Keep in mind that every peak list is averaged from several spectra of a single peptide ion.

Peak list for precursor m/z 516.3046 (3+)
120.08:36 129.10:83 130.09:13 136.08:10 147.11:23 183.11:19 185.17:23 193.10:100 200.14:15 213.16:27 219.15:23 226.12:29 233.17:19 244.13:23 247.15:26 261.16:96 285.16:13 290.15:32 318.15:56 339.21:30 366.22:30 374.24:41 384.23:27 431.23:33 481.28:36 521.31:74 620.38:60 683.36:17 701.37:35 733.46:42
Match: QVGVPY(cam)IIVFLNK, 99%
PTMs: carbamidomethylation on Y6; Explained intensity: 82%; Backbone bonds with an ion: 10 of 12; Order not shown by the fragments: Q1-G3
What each peak is: 261.16 [y2]; 129.10 [y1-H2O]; 521.31 [y4]; 620.38 [y5]; 318.15 [int(PY(cam))]; 733.46 [y6]; 374.24 [y3]; 120.08 [imm. F]; 481.28 [b5]; 701.37 [b6]; 431.23 [int(PY(cam)I)]; 290.15 [int(PY(cam)-CO)]; 366.22 [b4-H2O]; 213.16 [int(IV)]; 384.23 [b4]; 247.15 [int(VF)]; 147.11 [y1]; 219.15 [int(VF-CO)]; 244.13 [y2-NH3]; 185.17 [int(IV-CO)]; 683.36 [b6-H2O]; 200.14 [a2]; 130.09 [y1-NH3]; 285.16 [b3]; 136.08 [imm. Y]

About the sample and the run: The biological source of the sample is Escherichia coli. Note that fragmentation was by HCD.